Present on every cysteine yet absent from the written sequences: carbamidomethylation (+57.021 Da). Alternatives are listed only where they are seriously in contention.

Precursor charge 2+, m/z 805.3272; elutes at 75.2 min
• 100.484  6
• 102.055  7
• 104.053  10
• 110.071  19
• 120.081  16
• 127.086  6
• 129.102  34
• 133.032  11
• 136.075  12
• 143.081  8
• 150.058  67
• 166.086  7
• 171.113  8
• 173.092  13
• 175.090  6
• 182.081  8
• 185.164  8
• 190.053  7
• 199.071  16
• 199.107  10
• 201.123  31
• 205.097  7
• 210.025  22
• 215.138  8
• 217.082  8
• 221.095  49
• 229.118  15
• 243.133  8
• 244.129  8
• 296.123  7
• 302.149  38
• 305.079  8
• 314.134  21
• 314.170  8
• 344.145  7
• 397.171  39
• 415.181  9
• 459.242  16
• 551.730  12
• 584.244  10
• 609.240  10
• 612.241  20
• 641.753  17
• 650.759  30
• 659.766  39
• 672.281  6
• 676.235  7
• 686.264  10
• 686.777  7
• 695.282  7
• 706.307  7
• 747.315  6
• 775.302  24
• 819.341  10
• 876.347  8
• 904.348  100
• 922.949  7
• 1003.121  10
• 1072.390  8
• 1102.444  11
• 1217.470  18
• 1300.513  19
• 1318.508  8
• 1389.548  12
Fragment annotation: immonium E (102.055) | immonium M (104.053) | immonium H (110.071) | immonium Y (136.075) | internal AA (143.081) | y1 (150.058) | internal PT-CO (171.113) | internal TA (173.092) | internal TD-H2O (199.071) | internal PT (199.107) | a2 (201.123) | internal TD (217.082) | y2 (221.095) | b2 (229.118) | internal TAA (244.129) | internal PTD-H2O (296.123) | internal PTD (314.134) | b3 (344.145) | internal PTDT (415.181) | b9(2+) (551.730) | a5 (584.244) | b10(2+) (609.240) | b5 (612.241) | b11-H2O(2+) (650.759) | b11(2+) (659.766) | b12(2+) (695.282) | y7 (706.307) | a6 (747.315) | b6 (775.302) | a7 (876.347) | b7 (904.348) | b9 (1102.444) | b10 (1217.470) | b11-H2O (1300.513) | b11 (1318.508) | b12 (1389.548)
Sequences that fit:
1) DLDMHYEPTDTAAM 99%
Modifications: none
Precursor error: -2.3 ppm
Share of listed intensity explained: 66%
Bond coverage: 10 of 13
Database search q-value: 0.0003
Species: Homo sapiens
Measured neutral mass: 1608.640 Da
Cleavage: one end was not made by the enzyme
Stretches of unproven order: D1-L2, M4-H5, P8-T9

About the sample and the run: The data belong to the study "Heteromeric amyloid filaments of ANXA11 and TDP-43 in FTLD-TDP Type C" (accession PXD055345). Sample from Homo sapiens. Recorded for this sample: material: prefrontal cortex, sarkosyl-insoluble filament extract; clinical group: FTLD-TDP type C; extract: sarkosyl-insoluble, chymotrypsin digest; fraction: 1. The peptides result from digestion with chymotrypsin. The fragmentation method was HCD, and the measurements were made on Q Exactive Plus.